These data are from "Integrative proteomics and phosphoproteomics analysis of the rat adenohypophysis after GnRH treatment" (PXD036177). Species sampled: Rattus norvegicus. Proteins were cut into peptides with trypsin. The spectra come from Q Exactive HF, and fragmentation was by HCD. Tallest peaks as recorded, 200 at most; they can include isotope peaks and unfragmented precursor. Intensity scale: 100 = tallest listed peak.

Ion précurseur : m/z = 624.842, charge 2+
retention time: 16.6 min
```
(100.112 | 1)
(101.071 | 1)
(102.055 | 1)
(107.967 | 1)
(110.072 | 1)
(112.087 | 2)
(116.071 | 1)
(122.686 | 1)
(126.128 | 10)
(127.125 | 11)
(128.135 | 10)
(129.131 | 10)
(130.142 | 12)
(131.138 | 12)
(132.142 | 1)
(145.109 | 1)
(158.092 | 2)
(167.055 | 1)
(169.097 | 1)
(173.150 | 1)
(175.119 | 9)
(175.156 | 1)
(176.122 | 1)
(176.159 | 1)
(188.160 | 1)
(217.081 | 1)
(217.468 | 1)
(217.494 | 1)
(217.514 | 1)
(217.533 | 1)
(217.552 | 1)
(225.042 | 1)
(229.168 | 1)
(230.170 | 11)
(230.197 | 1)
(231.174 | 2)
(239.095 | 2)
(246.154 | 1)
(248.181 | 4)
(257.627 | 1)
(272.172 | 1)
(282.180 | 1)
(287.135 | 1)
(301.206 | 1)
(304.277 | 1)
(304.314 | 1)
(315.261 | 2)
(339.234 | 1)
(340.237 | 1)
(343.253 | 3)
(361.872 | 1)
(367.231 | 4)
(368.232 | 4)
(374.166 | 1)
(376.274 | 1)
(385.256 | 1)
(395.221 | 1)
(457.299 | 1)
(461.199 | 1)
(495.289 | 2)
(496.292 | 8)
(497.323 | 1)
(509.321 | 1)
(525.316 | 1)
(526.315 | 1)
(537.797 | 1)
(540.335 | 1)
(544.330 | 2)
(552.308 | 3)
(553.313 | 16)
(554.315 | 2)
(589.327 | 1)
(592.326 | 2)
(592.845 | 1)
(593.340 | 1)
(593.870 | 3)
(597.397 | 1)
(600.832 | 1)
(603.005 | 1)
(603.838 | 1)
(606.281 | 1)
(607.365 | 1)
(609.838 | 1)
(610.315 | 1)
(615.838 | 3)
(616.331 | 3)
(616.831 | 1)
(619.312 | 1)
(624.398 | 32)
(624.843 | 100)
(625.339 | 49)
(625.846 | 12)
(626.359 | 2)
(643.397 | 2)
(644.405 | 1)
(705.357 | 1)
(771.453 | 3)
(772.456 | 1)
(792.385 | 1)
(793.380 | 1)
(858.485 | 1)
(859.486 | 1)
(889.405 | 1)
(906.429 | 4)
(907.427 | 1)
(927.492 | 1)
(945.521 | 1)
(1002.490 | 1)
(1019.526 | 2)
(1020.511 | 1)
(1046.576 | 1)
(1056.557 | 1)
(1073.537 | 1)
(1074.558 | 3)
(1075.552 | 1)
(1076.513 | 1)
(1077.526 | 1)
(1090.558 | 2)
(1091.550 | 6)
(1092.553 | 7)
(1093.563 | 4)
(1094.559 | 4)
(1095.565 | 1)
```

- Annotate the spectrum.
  {"624.843": "precursor++", "625.339": "precursor++ isotope", "625.846": "precursor++ 2nd isotope", "130.142": "reporter", "131.138": "reporter", "230.170": "cleaved tag", "127.125": "reporter", "129.131": "reporter", "126.128": "reporter", "128.135": "reporter", "175.119": "y1", "906.429": "y8", "615.838": "precursor-H2O++", "616.331": "precursor-NH3++", "1074.558": "b8", "343.253": "b1", "771.453": "b5", "643.397": "b4", "315.261": "a1", "112.087": "immonium R-NH3", "231.174": "cleaved tag isotope", "544.330": "b3", "158.092": "y1-NH3", "616.831": "precursor-NH3++ isotope", "457.299": "b2", "792.385": "y7", "858.485": "b6", "907.427": "y8 isotope", "945.521": "b7", "287.135": "y2-NH3", "461.199": "y4-NH3", "132.142": "reporter isotope", "101.071": "immonium Q", "889.405": "y8-NH3", "705.357": "y6", "374.166": "y3-NH3", "772.456": "b5 isotope", "859.486": "b6 isotope", "606.281": "y5", "644.405": "b4 isotope", "1056.557": "b8-H2O", "176.122": "y1 isotope", "102.055": "immonium E"}

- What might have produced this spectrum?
  (tmt)-LNSVQSSER, probability 99%

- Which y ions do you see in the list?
  y1, y5, y6, y7 and y8.